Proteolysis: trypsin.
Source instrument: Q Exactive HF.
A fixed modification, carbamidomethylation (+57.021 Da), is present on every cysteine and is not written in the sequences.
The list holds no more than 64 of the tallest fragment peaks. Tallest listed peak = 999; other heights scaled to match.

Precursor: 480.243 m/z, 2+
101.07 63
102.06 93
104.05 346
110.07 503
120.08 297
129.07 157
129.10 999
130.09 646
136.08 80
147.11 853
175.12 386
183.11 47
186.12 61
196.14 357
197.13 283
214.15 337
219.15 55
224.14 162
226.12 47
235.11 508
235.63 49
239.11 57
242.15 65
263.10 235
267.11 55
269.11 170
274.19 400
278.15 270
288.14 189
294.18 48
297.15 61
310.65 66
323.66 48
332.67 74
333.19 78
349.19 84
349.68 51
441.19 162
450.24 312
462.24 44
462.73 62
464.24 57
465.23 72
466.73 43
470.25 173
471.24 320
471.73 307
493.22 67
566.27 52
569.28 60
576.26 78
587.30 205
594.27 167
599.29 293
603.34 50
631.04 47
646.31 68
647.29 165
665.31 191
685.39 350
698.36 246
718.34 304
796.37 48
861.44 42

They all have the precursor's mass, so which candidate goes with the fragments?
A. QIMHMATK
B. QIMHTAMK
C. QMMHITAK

B
How many b and y ions does each candidate match? 5 for A, 7 for B and 1 for C.

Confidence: 99%
Interpreted peaks: y1 at 147.11, y2 at 278.15, y3 at 349.19, y4 at 450.24, y5 at 587.30, y6 at 718.34, b2 at 242.15, y1-H2O at 129.10, y1-NH3 at 130.09, y5-H2O at 569.28, b2-H2O at 224.14, b4-NH3 at 493.22, b5-NH3 at 594.27, b5-H2O^2 at 297.15, b6-NH3 at 665.31, b6-H2O^2 at 332.67, a1 at 101.07, a2 at 214.15, precursor-H2O^2 at 471.24, precursor-NH3^2 at 471.73, int. HT at 239.11, int. MH at 269.11, int. MHTA at 441.19, immonium M at 104.05, immonium H at 110.07